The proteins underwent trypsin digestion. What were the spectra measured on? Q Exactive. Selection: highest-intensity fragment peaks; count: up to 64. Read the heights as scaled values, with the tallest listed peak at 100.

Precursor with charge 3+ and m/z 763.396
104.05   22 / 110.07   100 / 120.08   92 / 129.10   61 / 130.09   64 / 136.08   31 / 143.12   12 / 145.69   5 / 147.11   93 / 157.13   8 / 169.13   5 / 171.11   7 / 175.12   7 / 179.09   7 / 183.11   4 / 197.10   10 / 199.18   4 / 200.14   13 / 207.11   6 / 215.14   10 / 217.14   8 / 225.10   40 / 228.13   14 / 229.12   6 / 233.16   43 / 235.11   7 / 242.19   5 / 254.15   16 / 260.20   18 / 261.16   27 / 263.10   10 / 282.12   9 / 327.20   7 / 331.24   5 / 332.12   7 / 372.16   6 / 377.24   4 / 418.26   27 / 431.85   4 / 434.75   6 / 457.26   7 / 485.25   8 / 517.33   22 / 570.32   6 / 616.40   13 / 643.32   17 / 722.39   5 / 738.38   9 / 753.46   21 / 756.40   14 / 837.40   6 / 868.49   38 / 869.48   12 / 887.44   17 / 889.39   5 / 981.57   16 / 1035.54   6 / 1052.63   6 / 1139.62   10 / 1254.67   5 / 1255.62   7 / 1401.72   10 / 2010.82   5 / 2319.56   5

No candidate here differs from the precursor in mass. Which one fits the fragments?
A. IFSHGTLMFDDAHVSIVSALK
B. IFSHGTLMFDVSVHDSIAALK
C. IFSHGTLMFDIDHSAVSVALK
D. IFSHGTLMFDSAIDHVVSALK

Option D: IFSHGTLMFDSAIDHVVSALK.

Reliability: 0.99
Assignments:
104.05 Imm-M
110.07 Imm-H
120.08 Imm-F
129.10 y(1)-18
130.09 y(1)-17
147.11 y(1)
197.10 int. SH-28
207.11 int. FS-28
215.14 int. TL
225.10 int. SH
229.12 int. ID
233.16 a(2)
235.11 int. FS
242.19 y(2)-18
260.20 y(2)
261.16 b(2)
263.10 int. FD
282.12 int. SHG
331.24 y(3)
372.16 int. FSH
377.24 y(7)(2+)
418.26 y(4)
434.75 y(8)(2+)
457.26 a(4)
485.25 b(4)
517.33 y(5)
570.32 y(11)(2+)
616.40 y(6)
643.32 b(6)
738.38 b(7)-18
753.46 y(7)
756.40 b(7)
868.49 y(8)
887.44 b(8)
981.57 y(9)
1052.63 y(10)
1139.62 y(11)
1254.67 y(12)
1401.72 y(13)